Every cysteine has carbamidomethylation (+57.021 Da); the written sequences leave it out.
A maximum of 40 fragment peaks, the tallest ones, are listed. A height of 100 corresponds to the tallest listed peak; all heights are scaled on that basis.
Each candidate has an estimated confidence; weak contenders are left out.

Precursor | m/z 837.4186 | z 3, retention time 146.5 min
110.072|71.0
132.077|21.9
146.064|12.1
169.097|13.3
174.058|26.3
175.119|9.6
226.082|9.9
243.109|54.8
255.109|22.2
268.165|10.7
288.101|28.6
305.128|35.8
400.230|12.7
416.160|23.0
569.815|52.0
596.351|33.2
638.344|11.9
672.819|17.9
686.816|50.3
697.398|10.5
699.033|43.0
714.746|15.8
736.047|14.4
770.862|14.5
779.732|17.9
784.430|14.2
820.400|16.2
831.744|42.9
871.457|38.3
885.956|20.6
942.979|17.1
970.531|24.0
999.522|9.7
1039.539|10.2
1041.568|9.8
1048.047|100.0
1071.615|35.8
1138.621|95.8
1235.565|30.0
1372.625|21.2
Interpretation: (ac)-MNQPLNHMNLHPAVSSTPVPQR
Conf.: 0.99
Modifications: acetylation on the N-terminus
Formula: C107H172N34O32S2
Calculated monoisotopic mass: 2509.2318 Da
Matched intensity: 84%
Bond coverage: 16 of 21
Protein match: WW domain-containing transcription regulator protein 1 (WWTR1, Q9GZV5)
Explained peaks: 175.12 = y1, 400.23 = y3, 596.35 = y5, 697.40 = y6, 784.43 = y7, 871.46 = y8, 970.53 = y9, 1041.57 = y10, 1138.62 = y11, 569.82 = y11++, 638.34 = y12++, 885.96 = y16++, 942.98 = y17++, 999.52 = y18++, 1048.05 = y19++, 699.03 = y19+++, 779.73 = y21+++, 174.06 = b1, 288.10 = b2, 416.16 = b3, 1235.57 = b10, 1372.63 = b11, 686.82 = b11++, 770.86 = b13++, 820.40 = b14++, 1039.54 = y19-NH3++, 146.06 = a1, 831.74 = p-NH3+++, 169.10 = int PA, 243.11 = int NQ, 268.17 = int PAV, 110.07 = immonium H

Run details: The specimen is from Homo sapiens. The study asks how loss of mitochondrial DNA affects the whole cell by comparing rho0 cells with their parental osteosarcoma line 143B.TK-. Proteome, phosphoproteome and ubiquitinome were quantified by SILAC with label-swap replicates, so each run holds a mix of both cell lines. Targeted metabolomics by MRM was done alongside. Experimental condition: material: cells; strain: 143B.TK- and its rho0 derivative (mixed); method: SILAC labelling, Q Exactive; silac mix: rho0 cells versus parental 143B.TK- cells. Fragmentation type: HCD.